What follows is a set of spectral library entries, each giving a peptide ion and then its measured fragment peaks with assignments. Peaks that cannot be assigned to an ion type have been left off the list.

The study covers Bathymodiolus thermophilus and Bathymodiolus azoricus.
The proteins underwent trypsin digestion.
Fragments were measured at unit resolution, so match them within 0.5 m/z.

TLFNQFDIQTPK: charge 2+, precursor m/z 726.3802
[345.27, 28%] [y3];
[473.34, 15%] [y4];
[586.35, 17%] [y5];
[604.41, 15%] [b5];
[610.45, 19%] [y10-H2O++];
[619.54, 100%] [y10++];
[701.43, 20%] [y6];
[717.62, 74%] [p-H2O++];
[718.35, 44%] [p-NH3++];
[848.46, 65%] [y7];
[849.47, 27%] [y7 13C];
[866.35, 16%] [b7];
[976.51, 20%] [y8];
[979.50, 14%] [b8];
[1090.48, 35%] [y9];
[1091.48, 18%] [y9 13C];
[1107.53, 22%] [b9];
[1108.52, 14%] [b9 13C];
[1208.70, 14%] [b10];
[1237.57, 19%] [y10];
[1238.68, 17%] [y10 13C]
Certainty: 99%